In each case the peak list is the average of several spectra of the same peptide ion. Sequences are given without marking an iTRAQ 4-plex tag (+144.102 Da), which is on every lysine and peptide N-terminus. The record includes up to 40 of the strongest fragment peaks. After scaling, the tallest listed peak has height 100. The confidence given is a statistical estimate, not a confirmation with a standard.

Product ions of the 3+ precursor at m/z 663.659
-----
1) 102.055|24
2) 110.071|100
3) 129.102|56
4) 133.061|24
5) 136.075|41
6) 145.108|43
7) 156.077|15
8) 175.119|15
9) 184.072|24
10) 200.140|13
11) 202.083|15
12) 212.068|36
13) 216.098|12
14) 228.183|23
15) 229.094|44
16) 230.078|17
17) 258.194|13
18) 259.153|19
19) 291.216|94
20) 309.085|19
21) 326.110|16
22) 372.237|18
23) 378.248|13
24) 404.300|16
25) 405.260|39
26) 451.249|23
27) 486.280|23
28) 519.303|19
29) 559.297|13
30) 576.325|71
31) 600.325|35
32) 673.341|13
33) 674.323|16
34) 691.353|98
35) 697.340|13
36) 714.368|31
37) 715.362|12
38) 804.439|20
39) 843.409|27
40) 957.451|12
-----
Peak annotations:
102.06	Imm-E
145.11	cleaved tag
229.09	int. NN
258.19	b_1
291.22	y_1
372.24	b_2
405.26	y_2
486.28	b_3
519.30	y_3
559.30	y_4-17
576.33	y_4
600.33	b_4
673.34	y_5-18
674.32	y_5-17
691.35	y_5
697.34	b_5-17
714.37	b_5
715.36	b_5 isotope
804.44	y_6
843.41	b_6
957.45	b_7
Possible sequences:
#1 INNNNENNNIDGNNK	0.99
PTMs: only the fixed ones | Bonds covered: 13 of 14 | Order not shown by the fragments: none

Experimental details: The sample material stems from Plasmodium falciparum. Fragmentation was carried out by HCD.